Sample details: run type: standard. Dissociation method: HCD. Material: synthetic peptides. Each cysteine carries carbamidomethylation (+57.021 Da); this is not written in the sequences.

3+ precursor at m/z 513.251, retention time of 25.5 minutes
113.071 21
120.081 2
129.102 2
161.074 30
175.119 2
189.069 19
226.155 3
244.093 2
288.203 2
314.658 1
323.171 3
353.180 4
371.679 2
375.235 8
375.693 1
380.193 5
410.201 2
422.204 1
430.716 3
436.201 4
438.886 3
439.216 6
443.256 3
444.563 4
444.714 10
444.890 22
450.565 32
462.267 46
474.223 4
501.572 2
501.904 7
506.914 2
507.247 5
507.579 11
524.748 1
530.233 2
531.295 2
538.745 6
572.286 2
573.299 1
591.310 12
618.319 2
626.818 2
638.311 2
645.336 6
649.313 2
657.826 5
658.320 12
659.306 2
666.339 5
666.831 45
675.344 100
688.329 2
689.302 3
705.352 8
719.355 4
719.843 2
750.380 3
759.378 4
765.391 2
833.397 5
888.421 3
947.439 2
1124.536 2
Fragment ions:
y12 2+	675.344
y4	462.267
y12-NH3 2+	666.831
y12 3+	450.565
a2	161.074
b2	189.069
y5	591.310
precursor-NH3 3+	507.579
y6	705.352
y3	375.235
internal PKASFN	645.336
b10 2+	538.745
y12-H2O 2+	666.339
precursor-H2O 3+	507.247
b8	833.397
b9 2+	474.223
b7	719.355
y6 2+	353.180
internal PK	226.155
imm. F	120.081
internal PKASF	531.295
y1	175.119
y11 2+	626.818
b9	947.439
b10-NH3 2+	530.233
y2	288.203
b6	572.286
y7 2+	410.201
internal NE	244.093
y6-NH3	688.329
y10	1124.536
y5-H2O	573.299
Peptide call: GMPKASFNNESSLR - near certain, 99%
Mods: none
Elemental formula: C64H104N20O22S
Monoisotopic mass: 1536.7355 Da
Share of listed intensity explained: 72%
Backbone bonds with an ion: 11 of 13
Order taken from the database: G1-M2, A5-S6